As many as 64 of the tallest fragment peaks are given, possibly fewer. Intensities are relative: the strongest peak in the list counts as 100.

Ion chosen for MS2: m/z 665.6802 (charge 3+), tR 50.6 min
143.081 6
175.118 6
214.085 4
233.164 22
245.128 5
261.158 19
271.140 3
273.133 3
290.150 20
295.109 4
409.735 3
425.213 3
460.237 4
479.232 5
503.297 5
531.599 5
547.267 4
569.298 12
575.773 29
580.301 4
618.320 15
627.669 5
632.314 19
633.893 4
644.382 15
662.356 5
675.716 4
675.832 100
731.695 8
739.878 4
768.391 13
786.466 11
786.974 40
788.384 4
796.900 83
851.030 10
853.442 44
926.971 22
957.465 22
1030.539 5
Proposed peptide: AAFLK[+114.0429]SIGC[+57.0215]DRPINYR (confidence 0.99)
Modifications: a diglycine remnant of ubiquitin on K5 and carbamidomethylation on C9 | Chemical formula: C87H139N27O25S | Calculated mass: 1994.0156 Da | Mass error: +1.6 ppm | Bonds covered: 10 of 15 | Protein: Prostaglandin reductase-3 (Ptgr3, Q8BGC4) | Position in protein: 210-225 | Taxon: Mus musculus | Order taken from the database: C9-D10, P12-Y15
Peaks accounted for:
143.081 b2
175.118 y1
233.164 internal-FL-CO
261.158 internal-FL
290.150 b3
409.735 y6++
503.297 internal-FLK[+114.0429]
547.267 y8++
569.298 y13+++
575.773 y9++
618.320 y14+++
632.314 y10++
662.356 y5
675.832 y11++
788.384 y12-NH3++
796.900 y12++
853.442 y13++
926.971 y14++

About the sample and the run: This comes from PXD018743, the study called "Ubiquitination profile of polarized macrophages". The material is from Mus musculus. Conditions of this sample: material: macrophages; treatment: interleukin-4; extract: K-ε-GG ubiquitin remnant peptide enrichment. Proteins were cut into peptides with trypsin. Fragmentation was carried out by HCD, with Q Exactive as the instrument.